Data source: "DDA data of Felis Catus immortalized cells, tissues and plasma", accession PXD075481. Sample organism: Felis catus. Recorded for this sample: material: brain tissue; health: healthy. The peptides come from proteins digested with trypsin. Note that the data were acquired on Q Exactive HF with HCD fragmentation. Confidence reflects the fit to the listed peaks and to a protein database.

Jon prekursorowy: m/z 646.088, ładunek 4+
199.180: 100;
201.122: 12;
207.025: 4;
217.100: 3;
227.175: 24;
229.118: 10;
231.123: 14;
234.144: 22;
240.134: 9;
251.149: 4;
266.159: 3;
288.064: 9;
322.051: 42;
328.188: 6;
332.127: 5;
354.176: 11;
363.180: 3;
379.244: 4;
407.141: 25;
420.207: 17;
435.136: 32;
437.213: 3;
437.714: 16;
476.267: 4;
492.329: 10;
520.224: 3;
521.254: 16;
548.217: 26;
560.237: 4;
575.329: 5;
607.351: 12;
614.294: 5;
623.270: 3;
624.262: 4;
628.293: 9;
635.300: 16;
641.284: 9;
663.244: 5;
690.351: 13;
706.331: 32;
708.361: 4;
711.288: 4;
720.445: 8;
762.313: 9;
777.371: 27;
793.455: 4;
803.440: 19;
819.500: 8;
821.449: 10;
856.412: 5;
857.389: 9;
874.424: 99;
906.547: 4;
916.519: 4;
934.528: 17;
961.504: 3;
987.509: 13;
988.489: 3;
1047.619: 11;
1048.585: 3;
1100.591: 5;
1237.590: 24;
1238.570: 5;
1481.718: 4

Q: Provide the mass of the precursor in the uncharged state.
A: With 1.00728 as the proton mass, (m/z − 1.00728) × 4 = 2580.323 Da.

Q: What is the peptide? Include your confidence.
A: LICCDILDVLDKHLIPAANTGESK (very high, 99%)

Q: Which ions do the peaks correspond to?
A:
199.18 → a2
874.42 → y9
322.05 → internal CCD
706.33 → y7
435.14 → internal ICCD
777.37 → y8
548.22 → b5
227.18 → b2
234.14 → y2
420.21 → y4
635.30 → y6
437.71 → y9++
521.25 → y5
987.51 → y10
201.12 → internal DI-CO
354.18 → internal PAAN
492.33 → internal KHLI
229.12 → internal DI
240.13 → internal PAA
857.39 → y9-NH3
328.19 → internal LDV
332.13 → internal CDI
856.41 → y9-H2O
1100.59 → y11
251.15 → internal HL
207.03 → internal CC
379.24 → internal KHL
520.22 → a5
988.49 → b9
266.16 → internal KH
217.10 → internal IC

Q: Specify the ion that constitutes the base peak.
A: The identity of the m/z 199.180 peak is a2: the first 2 residues (LI), charge 1+, minus CO.

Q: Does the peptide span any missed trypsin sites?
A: The number of missed sites is 1: after K12.

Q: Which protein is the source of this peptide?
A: 14-3-3 domain-containing protein (YWHAE, A0ABI8AMS9), residues 95 to 118.